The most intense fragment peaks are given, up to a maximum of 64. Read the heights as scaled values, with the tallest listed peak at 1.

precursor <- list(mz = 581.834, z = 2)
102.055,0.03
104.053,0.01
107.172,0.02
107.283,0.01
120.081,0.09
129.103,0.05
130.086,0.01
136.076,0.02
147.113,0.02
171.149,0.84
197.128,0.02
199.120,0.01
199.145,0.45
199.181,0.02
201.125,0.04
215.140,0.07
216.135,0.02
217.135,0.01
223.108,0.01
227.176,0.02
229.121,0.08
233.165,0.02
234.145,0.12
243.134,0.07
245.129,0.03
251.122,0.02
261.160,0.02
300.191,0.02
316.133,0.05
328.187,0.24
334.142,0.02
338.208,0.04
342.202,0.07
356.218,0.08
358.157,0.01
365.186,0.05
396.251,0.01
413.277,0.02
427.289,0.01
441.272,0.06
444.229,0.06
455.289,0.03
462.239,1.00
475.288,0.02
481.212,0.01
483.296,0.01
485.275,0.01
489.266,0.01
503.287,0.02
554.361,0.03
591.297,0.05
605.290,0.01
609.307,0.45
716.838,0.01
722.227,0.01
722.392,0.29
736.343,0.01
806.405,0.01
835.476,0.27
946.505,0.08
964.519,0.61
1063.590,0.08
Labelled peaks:
ion	m/z
y1 +K	147.113
y2 +S	234.145
y3 +M	365.186
y4 +P	462.239
y5 +F	609.307
y6 +L	722.392
y7 +L	835.476
y8 +E	964.519
y9 +V	1063.590
b2 +VV	199.145
b3 +E	328.187
b4 +L	441.272
b5 +L	554.361
y1-18	129.103
y1-17	130.086
y2-18	216.135
y4-18	444.229
y5-18	591.297
y8-18	946.505
a2	171.149
a3	300.191
a4	413.277
int(LL-28)	199.181
int(VE-28)	201.125
int(EL-28)	215.140
int(FP-28)	217.135
int(LL)	227.176
int(VE)	229.121
int(LF-28)	233.165
int(EL)	243.134
int(FP)	245.129
int(LF)	261.160
int(PMS)	316.133
int(ELL-18)	338.208
int(VEL)	342.202
int(ELL)	356.218
int(VELL)	455.289
int(ELLF)	503.287
immonium E	102.055
immonium M	104.053
immonium F	120.081
Ranked matches:
1) VVELLFPMSK (confident, 99%)
Mods: none
Chemical formula: C55H91N11O14S
From protein: Precorrin-2 C-20 methyltransferase (cbiL, Q6M0F2)
Position in protein: 59-68
Observed mass: 1161.653 Da

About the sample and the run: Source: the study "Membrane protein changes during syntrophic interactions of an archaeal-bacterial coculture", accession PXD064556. Organisms in this study: Nitratidesulfovibrio vulgaris str. Hildenborough and Methanococcus maripaludis S2. Experimental condition: treatment: monoculture; material: whole cells; medium: CCMA medium, anaerobic, 37 °C; time: stationary phase. Protein cleavage by trypsin. Fragment spectra were generated by HCD and measured on Orbitrap Exploris 480.